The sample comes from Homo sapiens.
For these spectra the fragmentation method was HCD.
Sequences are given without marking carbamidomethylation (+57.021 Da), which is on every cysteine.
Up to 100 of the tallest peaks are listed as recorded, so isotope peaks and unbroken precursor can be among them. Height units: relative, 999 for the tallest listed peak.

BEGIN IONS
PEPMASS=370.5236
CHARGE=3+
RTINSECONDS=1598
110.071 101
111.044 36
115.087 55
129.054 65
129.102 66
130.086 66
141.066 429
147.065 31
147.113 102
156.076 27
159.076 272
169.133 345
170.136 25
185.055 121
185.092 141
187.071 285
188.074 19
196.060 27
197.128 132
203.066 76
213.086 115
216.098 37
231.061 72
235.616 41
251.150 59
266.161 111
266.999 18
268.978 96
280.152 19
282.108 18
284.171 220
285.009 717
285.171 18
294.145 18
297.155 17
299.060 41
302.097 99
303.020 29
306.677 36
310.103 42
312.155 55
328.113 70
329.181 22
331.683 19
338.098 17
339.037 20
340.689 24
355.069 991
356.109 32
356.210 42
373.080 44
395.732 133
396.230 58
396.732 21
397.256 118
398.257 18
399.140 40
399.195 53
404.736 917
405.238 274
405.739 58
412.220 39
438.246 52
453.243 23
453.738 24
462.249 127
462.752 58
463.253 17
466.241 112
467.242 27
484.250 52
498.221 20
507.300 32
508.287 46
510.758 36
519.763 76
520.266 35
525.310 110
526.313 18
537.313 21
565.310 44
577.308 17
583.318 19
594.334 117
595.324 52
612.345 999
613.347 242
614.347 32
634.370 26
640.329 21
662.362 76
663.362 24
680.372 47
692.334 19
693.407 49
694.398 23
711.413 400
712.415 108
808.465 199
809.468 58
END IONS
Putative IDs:
1. ADDPVSQLHK, 99%
PTMs: none
Monoisotopic mass: 1108.5513 Da
Matched intensity: 68%
Bonds covered: 9 of 9
Protein match: Recombining binding protein suppressor of hairless (RBPJ, Q06330)
Organism: Homo sapiens
Observed mass: 1108.549 Da
Order not shown by the fragments: none
Annotation: 147.113 -> y(1) +K, 284.171 -> y(2) +H, 397.256 -> y(3) +L, 525.310 -> y(4) +Q, 612.345 -> y(5) +S, 306.677 -> y(5)++, 711.413 -> y(6) +V, 356.210 -> y(6)++, 808.465 -> y(7) +P, 404.736 -> y(7)++, 462.249 -> y(8)++ +D, 519.763 -> y(9)++ +D, 187.071 -> b(2) +AD, 302.097 -> b(3) +D, 498.221 -> b(5) +PV, 129.102 -> y(1)-H2O, 130.086 -> y(1)-NH3, 266.161 -> y(2)-H2O, 507.300 -> y(4)-H2O, 508.287 -> y(4)-NH3, 594.334 -> y(5)-H2O, 595.324 -> y(5)-NH3, 693.407 -> y(6)-H2O, 395.732 -> y(7)-H2O++, 453.243 -> y(8)-H2O++, 453.738 -> y(8)-NH3++, 510.758 -> y(9)-H2O++, 159.076 -> a(2), 169.133 -> int. PV-CO, 185.092 -> int. DP-CO, 197.128 -> int. PV, 203.066 -> int. DD-CO, 213.086 -> int. DP, 216.098 -> int. SQ, 231.061 -> int. DD, 251.150 -> int. LH, 312.155 -> int. DPV, 328.113 -> int. DDP, 329.181 -> int. SQL, 412.220 -> int. PVSQ, 466.241 -> int. SQLH, 662.362 -> int. PVSQLH, 110.071 -> immonium H, 170.136 -> int. PV-CO iso1, 188.074 -> b(2) iso1, 396.230 -> y(7)-H2O++ iso1, 396.732 -> y(7)-H2O++ iso2, 398.257 -> y(3) iso1, 405.238 -> y(7)++ iso1, 405.739 -> y(7)++ iso2, 462.752 -> y(8)++ iso1, 463.253 -> y(8)++ iso2, 467.242 -> int. SQLH iso1, 520.266 -> y(9)++ iso1, 526.313 -> y(4) iso1, 613.347 -> y(5) iso1, 614.347 -> y(5) iso2, 663.362 -> int. PVSQLH iso1, 712.415 -> y(6) iso1, 809.468 -> y(7) iso1